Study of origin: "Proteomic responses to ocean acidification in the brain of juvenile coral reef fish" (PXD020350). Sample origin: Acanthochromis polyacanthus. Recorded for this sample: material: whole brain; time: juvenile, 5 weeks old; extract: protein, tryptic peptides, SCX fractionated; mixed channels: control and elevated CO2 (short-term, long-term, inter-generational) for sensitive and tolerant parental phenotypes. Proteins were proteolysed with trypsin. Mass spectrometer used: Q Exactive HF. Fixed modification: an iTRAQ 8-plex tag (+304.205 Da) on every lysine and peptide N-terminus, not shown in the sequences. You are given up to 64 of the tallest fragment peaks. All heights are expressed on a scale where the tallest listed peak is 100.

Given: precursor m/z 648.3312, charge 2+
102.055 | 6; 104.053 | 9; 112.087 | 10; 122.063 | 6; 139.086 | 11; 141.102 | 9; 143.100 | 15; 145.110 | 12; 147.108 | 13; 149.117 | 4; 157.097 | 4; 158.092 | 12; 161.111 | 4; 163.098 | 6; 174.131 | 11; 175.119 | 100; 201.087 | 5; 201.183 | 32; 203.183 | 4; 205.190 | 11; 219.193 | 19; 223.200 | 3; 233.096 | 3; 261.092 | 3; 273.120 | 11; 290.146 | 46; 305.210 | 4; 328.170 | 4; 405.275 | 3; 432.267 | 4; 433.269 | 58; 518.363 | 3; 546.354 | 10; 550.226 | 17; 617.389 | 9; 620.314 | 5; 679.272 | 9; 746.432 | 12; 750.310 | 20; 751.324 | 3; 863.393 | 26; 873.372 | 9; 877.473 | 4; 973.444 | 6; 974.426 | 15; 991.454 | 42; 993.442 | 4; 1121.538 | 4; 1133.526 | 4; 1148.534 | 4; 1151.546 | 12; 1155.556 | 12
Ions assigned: y1 = 175.119 | b1 = 433.269 | y2 = 290.146 | y7 = 863.393 | y6 = 750.310 | y4 = 550.226 | y1-NH3 = 158.092 | b4 = 746.432 | y2-NH3 = 273.120 | b2 = 546.354 | imm R-NH3 = 112.087 | imm M = 104.053 | b3 = 617.389 | y5 = 679.272 | imm E = 102.055 | int(AE) = 201.087 | b5 = 877.473 | b7 = 1121.538 | intact tag = 305.210 | int(EM) = 261.092 | int(EM-CO) = 233.096 | a1 = 405.275 | a2 = 518.363
Best match: QIAEMEDR
Match probability: 0.99
Elemental formula: C46[13C]7H90N15[15N]O19S
Error: -1.2 ppm
Intensity explained: 57%
Bond coverage: 7 of 7
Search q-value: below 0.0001